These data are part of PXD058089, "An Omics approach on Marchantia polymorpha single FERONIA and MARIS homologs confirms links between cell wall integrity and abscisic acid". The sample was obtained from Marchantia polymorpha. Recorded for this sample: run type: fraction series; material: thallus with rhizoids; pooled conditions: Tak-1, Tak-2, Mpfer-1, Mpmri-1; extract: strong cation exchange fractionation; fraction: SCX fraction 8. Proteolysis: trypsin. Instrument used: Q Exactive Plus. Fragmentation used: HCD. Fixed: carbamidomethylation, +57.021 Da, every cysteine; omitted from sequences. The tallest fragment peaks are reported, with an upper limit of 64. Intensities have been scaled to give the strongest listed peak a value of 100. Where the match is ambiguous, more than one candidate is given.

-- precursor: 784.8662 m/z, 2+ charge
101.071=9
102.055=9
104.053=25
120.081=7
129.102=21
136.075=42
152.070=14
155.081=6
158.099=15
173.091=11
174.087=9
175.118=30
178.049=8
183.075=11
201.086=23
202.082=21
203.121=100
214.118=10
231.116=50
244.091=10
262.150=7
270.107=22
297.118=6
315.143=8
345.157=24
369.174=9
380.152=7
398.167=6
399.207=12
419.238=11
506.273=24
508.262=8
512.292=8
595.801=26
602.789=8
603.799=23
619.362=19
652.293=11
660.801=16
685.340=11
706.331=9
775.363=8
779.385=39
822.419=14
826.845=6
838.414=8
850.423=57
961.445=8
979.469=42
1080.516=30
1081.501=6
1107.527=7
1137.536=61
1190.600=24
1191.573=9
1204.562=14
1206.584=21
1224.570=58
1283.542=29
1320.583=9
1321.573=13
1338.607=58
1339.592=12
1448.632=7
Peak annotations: 175.12 [y1 +R]; 419.24 [y3 +ML]; 506.27 [y4 +S]; 619.36 [y5 +L]; 779.39 [y6 +C]; 850.42 [y7 +A]; 979.47 [y8 +E]; 1080.52 [y9 +T]; 1137.54 [y10 +G]; 1224.57 [y11 +S]; 1338.61 [y12 +N]; 231.12 [b2 +MV]; 345.16 [b3 +N]; 961.45 [y8-H2O]; 1320.58 [y12-H2O]; 1321.57 [y12-NH3]; 660.80 [y12-H2O++]; 203.12 [a2]; 173.09 [int(EA-CO)]; 174.09 [int(NS-CO)]; 183.08 [int(EA-H2O)]; 201.09 [int(EA)]; 202.08 [int(NS)]; 214.12 [int(VN)]; 102.06 [Imm-E]; 104.05 [Imm-M]
Assignment: MVNSGTEACLSMLR
Match confidence: high
PTMs: only the fixed ones | Chemical formula: C62H109N19O22S3 | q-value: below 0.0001 | Source protein: glutamate-1-semialdehyde 2,1-aminomutase (MARPO_0094s0038, A0A2R6WG96) | Protein's organism: Marchantia polymorpha | Observed mass: 1567.718 Da | Order not shown by the fragments: M1-V2, M12-L13